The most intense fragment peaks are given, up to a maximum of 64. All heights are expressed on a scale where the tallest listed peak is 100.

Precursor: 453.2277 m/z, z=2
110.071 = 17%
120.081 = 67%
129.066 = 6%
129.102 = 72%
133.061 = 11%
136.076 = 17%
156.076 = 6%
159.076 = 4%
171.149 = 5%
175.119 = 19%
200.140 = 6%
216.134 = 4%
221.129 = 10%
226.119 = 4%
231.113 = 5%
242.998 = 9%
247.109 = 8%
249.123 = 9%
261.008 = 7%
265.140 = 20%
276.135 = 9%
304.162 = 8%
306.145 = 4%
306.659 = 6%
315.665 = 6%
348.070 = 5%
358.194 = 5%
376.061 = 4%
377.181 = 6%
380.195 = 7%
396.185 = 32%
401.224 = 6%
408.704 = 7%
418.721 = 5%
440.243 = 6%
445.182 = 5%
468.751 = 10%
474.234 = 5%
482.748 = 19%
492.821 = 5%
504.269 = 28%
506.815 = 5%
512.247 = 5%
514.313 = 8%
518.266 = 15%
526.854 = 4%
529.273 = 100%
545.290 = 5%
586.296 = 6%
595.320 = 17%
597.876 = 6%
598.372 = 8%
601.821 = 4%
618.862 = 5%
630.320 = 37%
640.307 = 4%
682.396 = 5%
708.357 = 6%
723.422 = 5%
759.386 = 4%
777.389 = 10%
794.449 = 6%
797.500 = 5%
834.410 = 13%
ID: AGFTPQER
Confidence: 99%
Modified residues: none
Cleavages seen: 7 of 7
Protein: DNA repair nuclease/redox regulator APEX1 (APEX1, P27695)
Protein positions: 230-237
Organism: Homo sapiens
Neutral mass: 904.441 Da
Ion assignments:
  529.273 y4
  120.081 imm(F)
  630.320 y5
  265.140 y4++
  175.119 y1
  834.410 y7
  221.129 int. FT-CO
  777.389 y6
  276.135 b3
  249.123 int. FT
  304.162 y2
  408.704 y7-H2O++
  380.195 y6-H2O++
  306.659 y5-H2O++
  129.066 b2
  377.181 b4
  315.665 y5++
  474.234 b5
  231.113 int. FT-H2O
  512.247 y4-NH3
  306.145 int. GFT
  226.119 int. PQ
  759.386 y6-H2O

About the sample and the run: The study's record names Escherichia coli and Homo sapiens. Experimental condition: strain: A549; material: cells. Was there a digestion step? No, the peptides were measured without protease treatment. Fragment spectra were generated by HCD and measured on Orbitrap Exploris 480.